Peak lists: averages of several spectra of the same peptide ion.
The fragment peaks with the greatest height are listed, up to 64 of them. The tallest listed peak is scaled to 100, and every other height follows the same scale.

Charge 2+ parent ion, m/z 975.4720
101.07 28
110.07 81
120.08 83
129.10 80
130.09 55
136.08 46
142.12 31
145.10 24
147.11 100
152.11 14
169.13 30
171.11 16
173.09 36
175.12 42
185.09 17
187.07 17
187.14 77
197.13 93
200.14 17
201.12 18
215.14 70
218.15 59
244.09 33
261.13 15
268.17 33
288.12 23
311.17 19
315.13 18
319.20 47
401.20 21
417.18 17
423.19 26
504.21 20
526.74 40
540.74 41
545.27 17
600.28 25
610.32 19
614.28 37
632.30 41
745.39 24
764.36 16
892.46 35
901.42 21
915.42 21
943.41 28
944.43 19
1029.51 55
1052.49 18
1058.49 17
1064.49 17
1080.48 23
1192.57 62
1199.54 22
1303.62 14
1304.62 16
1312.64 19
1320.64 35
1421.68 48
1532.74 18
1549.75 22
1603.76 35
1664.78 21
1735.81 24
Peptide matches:
1. LTADQTQYHFLSGFTAK with a sodium ion in place of a proton (+21.982 Da) (unlocalised)	confident
Explained peaks: 197.13 = b2-H2O, 120.08 = imm F, 110.07 = imm H, 187.14 = a2, 215.14 = b2, 1192.57 = y10, 1029.51 = y9, 1421.68 = y12, 136.08 = imm Y, 632.30 = y6, 173.09 = int TA, 892.46 = y8, 1320.64 = y11, 268.17 = b3-H2O, 244.09 = int DQ, 101.07 = imm Q, 1735.81 = y15, 745.39 = y7, 145.10 = int TA-CO, 288.12 = int TAD, 1549.75 = y13, 401.20 = b4, 1664.78 = y14, 201.12 = int LS, 315.13 = int ADQ, 1532.74 = y13-NH3, 1058.49 = b9, 187.07 = int AD, 545.27 = y5, 1304.62 = y11-NH3 isotope, 1303.62 = y11-NH3

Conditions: Sample origin: Escherichia coli. Fragmentation type: HCD.